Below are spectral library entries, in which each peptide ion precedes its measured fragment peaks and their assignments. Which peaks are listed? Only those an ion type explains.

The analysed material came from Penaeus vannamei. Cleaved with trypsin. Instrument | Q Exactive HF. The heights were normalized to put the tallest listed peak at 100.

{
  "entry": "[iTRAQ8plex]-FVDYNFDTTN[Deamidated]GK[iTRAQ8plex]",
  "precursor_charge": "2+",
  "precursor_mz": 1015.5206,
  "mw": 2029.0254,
  "m_z": [136.076, 424.284, 451.313, 508.337, 551.349, 623.368, 666.374, 825.461, 829.440, 943.478, 1205.578, 1522.709],
  "abundance": [20, 12, 100, 82, 22, 18, 48, 15, 8, 16, 13, 10],
  "assignment": ["imm Y", "a(1)", "y(1)", "y(2)", "b(2)", "y(3)", "b(3)", "y(5)", "b(4)", "b(5)", "b(7)", "b(10)"]
}
Estimated confidence: very strong, 99%

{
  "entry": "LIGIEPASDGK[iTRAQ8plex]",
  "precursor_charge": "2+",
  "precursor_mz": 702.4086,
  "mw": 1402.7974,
  "m_z": [102.055, 199.180, 227.175, 284.196, 300.155, 305.209, 413.239, 439.746, 451.314, 508.337, 623.367, 710.399, 781.439, 878.486, 989.512, 1007.529, 1177.628],
  "abundance": [10, 59, 39, 70, 26, 45, 26, 38, 50, 63, 21, 24, 13, 100, 12, 19, 9],
  "assignment": ["imm E", "a(2)", "b(2)", "b(3)", "int GIE", "tag ion", "int IGIE", "y(6)²⁺", "y(1)", "y(2)", "b(6)", "y(4)", "b(8)", "y(6)", "y(7)-H2O", "y(7)", "y(9)"]
}
Estimated confidence: very strong, 99%

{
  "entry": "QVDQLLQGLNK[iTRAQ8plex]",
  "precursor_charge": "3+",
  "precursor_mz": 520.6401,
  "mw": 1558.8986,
  "m_z": [101.071, 200.138, 211.107, 228.134, 299.170, 305.209, 326.131, 343.160, 357.176, 451.315, 453.208, 454.193, 471.217, 548.334, 556.308, 565.359, 567.277, 584.303, 678.448, 697.385, 735.466, 882.465],
  "abundance": [37, 10, 9, 13, 12, 36, 10, 24, 18, 100, 16, 24, 22, 17, 9, 92, 31, 37, 9, 9, 30, 8],
  "assignment": ["a(1)", "a(2)", "b(2)-NH3", "b(2)", "int LQG", "tag ion", "b(3)-NH3", "b(3)", "int DQL", "y(1)", "b(4)-H2O", "b(4)-NH3", "b(4)", "y(2)-NH3", "a(5)", "y(2)", "b(5)-NH3", "b(5)", "y(3)", "b(6)", "y(4)", "b(8)"]
}
Estimated confidence: very strong, 99%